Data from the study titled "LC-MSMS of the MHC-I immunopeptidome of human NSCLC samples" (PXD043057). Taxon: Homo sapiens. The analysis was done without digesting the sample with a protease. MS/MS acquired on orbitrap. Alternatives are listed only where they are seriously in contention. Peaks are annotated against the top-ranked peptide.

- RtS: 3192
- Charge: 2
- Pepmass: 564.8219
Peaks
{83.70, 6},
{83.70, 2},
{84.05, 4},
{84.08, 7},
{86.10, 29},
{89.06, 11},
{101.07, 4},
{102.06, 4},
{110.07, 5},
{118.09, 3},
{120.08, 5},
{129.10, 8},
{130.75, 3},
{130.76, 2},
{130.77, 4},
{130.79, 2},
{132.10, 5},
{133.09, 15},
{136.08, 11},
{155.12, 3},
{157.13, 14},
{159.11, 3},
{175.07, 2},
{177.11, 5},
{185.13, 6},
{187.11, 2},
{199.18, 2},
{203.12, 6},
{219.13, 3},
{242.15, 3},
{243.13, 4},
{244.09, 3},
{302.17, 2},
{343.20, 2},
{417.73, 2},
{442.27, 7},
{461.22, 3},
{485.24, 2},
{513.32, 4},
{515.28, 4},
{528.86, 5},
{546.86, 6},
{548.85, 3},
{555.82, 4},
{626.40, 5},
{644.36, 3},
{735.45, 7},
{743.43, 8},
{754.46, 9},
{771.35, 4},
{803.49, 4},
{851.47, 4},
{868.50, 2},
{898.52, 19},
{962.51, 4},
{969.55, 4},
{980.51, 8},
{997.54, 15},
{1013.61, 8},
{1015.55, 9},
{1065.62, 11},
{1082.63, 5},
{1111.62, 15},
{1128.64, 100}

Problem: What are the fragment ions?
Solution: 132.10 is y1; 1013.61 is y8; 513.32 is b4; 626.40 is b5; 754.46 is b6; 868.50 is b7; 997.54 is b8; 243.13 is y2-H2O; 485.24 is y4-H2O; 851.47 is b7-NH3; 980.51 is b8-NH3; 969.55 is a8; 555.82 is precursor-H2O^2; 1128.64 is precursor; 84.05 is imm(E-H2O); 84.08 is imm(K-NH3); 86.10 is imm(L/I); 101.07 is imm(Q); 102.06 is imm(E)

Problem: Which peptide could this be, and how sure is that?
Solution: DRLKLQNEL (99%)

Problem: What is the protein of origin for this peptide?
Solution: Uveal autoantigen with coiled-coil domains and ankyrin repeats (UACA, Q9BZF9), residues 459 to 467.

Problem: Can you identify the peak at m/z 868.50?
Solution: m/z 868.50 is assigned as b7, that is, the first 7 residues (DRLKLQN), charge 1+.

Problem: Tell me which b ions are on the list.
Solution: b4, b5, b6, b7 and b8.